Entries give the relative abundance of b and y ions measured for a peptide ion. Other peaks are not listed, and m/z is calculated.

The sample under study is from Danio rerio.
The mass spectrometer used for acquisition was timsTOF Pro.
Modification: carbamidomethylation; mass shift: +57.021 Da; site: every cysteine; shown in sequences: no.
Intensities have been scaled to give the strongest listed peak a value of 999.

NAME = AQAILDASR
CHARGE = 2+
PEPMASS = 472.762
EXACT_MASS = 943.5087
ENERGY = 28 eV
#m/z,height,ion
200.103,70,b2
262.151,41,y2
271.140,146,b3
333.188,559,y3
384.224,58,b4
448.215,693,y4
497.308,102,b5
561.299,999,y5
612.335,102,b6
674.383,495,y6
745.420,740,y7
//

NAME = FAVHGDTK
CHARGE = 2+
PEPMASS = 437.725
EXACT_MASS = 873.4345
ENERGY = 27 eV
#m/z,height,ion
219.113,666,b2
248.160,757,y2
363.187,348,y3
420.209,620,y4
455.240,984,b4
512.262,833,b5
557.268,999,y5
627.289,166,b6
656.336,379,y6
727.373,500,y7
//

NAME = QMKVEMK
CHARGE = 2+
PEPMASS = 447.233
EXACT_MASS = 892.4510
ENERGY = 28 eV
#m/z,height,ion
278.153,828,y2
407.196,128,y3
487.270,342,b4
506.264,999,y4
616.312,128,b5
634.359,814,y5
747.353,314,b6
765.400,771,y6
//

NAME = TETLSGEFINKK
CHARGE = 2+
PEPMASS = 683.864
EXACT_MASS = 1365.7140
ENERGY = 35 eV
#m/z,height,ion
231.098,586,b2
275.208,338,y2
332.145,706,b3
389.251,668,y3
445.229,315,b4
502.335,608,y4
532.261,368,b5
589.283,143,b6
649.403,150,y5
718.325,150,b7
778.446,368,y6
835.467,368,y7
865.394,293,b8
922.499,999,y8
978.478,68,b9
1035.583,518,y9
1092.521,165,b10
1136.631,398,y10
//

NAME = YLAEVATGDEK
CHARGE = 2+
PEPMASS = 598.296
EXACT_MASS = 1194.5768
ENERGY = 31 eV
#m/z,height,ion
276.155,999,y2
277.155,863,b2
348.192,418,b3
391.182,100,y3
448.204,381,y4
477.234,554,b4
549.251,881,y5
576.303,173,b5
620.289,826,y6
647.340,145,b6
719.357,500,y7
748.388,164,b7
805.409,82,b8
848.400,327,y8
919.437,445,y9
920.436,291,b9
1032.521,173,y10
//

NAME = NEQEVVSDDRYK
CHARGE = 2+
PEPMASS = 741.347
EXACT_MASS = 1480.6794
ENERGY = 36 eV
#m/z,height,ion
244.093,238,b2
310.176,73,y2
372.151,860,b3
466.277,404,y3
501.194,999,b4
581.304,390,y4
600.262,199,b5
696.331,364,y5
699.331,212,b6
783.363,542,y6
882.432,490,y7
981.500,132,y8
1016.417,126,b9
1110.543,132,y9
//